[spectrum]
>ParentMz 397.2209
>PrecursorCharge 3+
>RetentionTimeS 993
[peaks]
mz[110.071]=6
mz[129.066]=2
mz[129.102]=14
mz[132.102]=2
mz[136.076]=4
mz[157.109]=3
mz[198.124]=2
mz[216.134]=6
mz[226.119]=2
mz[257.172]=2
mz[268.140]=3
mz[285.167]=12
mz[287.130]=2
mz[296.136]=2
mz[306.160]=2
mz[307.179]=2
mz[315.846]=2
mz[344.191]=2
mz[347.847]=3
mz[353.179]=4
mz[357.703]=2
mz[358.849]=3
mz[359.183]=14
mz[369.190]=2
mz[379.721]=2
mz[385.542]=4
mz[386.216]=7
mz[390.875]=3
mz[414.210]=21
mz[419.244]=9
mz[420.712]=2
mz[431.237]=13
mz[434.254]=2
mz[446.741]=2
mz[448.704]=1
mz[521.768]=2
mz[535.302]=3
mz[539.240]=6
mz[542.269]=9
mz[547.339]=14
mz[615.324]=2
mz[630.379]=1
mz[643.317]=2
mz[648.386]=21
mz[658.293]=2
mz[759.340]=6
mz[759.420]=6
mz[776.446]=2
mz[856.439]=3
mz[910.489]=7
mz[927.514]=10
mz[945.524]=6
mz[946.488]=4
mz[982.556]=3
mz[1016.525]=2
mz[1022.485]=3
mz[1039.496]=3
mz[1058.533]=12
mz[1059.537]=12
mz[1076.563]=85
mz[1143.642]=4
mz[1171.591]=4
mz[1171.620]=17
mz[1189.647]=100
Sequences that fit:
1. RQEQTKRML	0.99
Chemical formula: C48H88N18O15S; Calculated mass: 1188.6397 Da; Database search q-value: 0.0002; Protein's organism: Homo sapiens; Neutral mass: 1188.641 Da; Order not fixed by the main ion series: R1-Q2
Peak assignments: y1 (132.102), a2 (257.172), b2-17 (268.140), b2 (285.167), y6-18^2 (379.721), b3 (414.210), y3 (419.244), b4 (542.269), y4 (547.339), a5 (615.324), y5-18 (630.379), b5 (643.317), y5 (648.386), y6-17 (759.420), y6 (776.446), b7-17 (910.489), b7 (927.514), y8-17 (1016.525), prec (1189.647)

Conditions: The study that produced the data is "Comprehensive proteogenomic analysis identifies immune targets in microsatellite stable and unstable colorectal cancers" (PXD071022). Derived from Homo sapiens. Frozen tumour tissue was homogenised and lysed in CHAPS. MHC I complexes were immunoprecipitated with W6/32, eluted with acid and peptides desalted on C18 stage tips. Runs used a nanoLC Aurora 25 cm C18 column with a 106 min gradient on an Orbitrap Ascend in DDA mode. Sample details: material: primary tumor tissue (colon); clinical group: colorectal adenocarcinoma; extract: HLA class I peptides (W6/32 immunoprecipitation). There was no protease digestion in this experiment. Instrument for these spectra: Orbitrap Ascend.